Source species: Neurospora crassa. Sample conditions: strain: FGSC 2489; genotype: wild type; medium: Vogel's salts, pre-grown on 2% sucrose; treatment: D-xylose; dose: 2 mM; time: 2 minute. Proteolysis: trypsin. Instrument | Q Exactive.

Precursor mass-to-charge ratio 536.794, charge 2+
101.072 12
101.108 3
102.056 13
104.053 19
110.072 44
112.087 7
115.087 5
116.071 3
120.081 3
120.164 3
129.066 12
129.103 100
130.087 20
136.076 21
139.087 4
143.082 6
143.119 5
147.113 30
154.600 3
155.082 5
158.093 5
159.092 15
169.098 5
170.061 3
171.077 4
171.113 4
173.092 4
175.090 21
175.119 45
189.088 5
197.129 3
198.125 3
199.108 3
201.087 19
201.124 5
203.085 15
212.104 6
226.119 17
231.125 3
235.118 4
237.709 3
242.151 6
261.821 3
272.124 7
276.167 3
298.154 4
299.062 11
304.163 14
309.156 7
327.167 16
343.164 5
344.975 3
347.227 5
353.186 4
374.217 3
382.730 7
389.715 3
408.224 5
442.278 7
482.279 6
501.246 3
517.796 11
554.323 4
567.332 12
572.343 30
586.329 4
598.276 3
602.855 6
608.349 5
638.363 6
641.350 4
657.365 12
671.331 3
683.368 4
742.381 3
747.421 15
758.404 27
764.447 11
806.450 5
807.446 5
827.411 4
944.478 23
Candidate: KWGEPQTVK - very strong, 99%
Modified residues: none; Theoretical neutral mass: 1071.5713 Da; Bonds covered: 6 of 8; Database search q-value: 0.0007; Protein match: Methylenetetrahydrofolate reductase 1 (NCU07690, Q7S830); Location: 375-383; Species: Neurospora crassa; Precursor neutral mass: 1071.573 Da; Stretches of unproven order: G3-E4, P5-Q6
Fragment ions: 129.103 [y1-H2O]; 572.343 [y5]; 147.113 [y1]; 758.404 [y7]; 944.478 [y8]; 130.087 [y1-NH3]; 327.167 [int. PQT]; 159.092 [Imm-W]; 102.056 [Imm-E]; 101.072 [Imm-Q]; 309.156 [int. PQT-H2O]; 347.227 [y3]; 827.411 [b7]; 298.154 [b2-NH3]; 554.323 [y5-H2O]; 683.368 [y6-H2O]; 101.108 [a1]; 501.246 [b4]